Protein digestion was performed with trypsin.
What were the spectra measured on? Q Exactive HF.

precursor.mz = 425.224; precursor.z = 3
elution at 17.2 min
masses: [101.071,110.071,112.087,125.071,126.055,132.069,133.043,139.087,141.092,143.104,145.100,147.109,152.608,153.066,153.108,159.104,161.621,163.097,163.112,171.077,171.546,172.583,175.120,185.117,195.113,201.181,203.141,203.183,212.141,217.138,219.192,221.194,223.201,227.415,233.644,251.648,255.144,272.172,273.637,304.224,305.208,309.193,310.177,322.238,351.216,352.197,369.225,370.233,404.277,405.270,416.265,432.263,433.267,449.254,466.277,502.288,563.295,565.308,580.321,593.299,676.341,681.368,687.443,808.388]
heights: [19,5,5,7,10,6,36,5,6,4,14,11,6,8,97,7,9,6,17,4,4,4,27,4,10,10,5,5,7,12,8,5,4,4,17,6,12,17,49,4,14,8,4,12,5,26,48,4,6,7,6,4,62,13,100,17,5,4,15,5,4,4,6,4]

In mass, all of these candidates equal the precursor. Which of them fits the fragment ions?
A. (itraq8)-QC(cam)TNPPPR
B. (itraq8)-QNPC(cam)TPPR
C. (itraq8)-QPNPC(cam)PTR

Option: A; peptide: (itraq8)-QC(cam)TNPPPR. For the b and y ions, the match counts are 11 for A, 5 for B and 2 for C.

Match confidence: 99%
Assigned peaks: 175.120 y1 | 272.172 y2 | 369.225 y3 | 185.117 y3(2+) | 466.277 y4 | 233.644 y4(2+) | 580.321 y5 | 681.368 y6 | 433.267 b1 | 593.299 b2 | 808.388 b4 | 255.144 y2-NH3 | 351.216 y3-H2O | 352.197 y3-NH3 | 449.254 y4-NH3 | 563.295 y5-NH3 | 676.341 b3-H2O | 405.270 a1 | 565.308 a2 | 195.113 int(PP) | 101.071 imm Q | 112.087 imm R-NH3 | 133.043 imm C(cam)